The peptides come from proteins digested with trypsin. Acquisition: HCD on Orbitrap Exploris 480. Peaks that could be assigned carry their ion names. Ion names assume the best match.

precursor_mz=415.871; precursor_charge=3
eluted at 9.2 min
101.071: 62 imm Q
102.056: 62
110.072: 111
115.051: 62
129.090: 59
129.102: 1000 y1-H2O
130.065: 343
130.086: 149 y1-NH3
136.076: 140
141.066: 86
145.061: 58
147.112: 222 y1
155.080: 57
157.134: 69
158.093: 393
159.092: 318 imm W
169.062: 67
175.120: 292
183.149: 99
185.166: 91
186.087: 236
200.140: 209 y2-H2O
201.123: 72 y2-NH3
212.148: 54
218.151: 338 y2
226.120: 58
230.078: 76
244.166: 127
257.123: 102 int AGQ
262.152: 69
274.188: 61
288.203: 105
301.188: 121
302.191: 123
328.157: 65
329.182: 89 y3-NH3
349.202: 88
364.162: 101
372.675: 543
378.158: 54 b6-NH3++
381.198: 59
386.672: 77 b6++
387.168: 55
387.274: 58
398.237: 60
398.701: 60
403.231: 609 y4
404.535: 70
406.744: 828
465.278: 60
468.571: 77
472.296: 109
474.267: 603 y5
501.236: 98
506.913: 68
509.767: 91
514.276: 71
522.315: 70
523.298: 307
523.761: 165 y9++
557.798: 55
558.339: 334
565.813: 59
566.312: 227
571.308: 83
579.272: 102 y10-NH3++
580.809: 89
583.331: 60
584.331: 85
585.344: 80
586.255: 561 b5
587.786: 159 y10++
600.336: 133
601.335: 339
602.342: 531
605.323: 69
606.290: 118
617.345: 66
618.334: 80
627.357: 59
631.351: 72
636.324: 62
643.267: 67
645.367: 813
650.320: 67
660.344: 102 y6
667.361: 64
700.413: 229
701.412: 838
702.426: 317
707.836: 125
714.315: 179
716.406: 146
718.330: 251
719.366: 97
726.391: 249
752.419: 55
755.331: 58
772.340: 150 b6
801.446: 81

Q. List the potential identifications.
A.
* AQRDDWAGQAK (prob. 99%)
Likely also present: NASGNIVR (2+, m/z 415.73): 175.120 is y1 | 186.087 is b2 | 274.188 is y2 | 387.274 is y3 | 558.339 is y5 | 645.367 is y6 | 716.406 is y7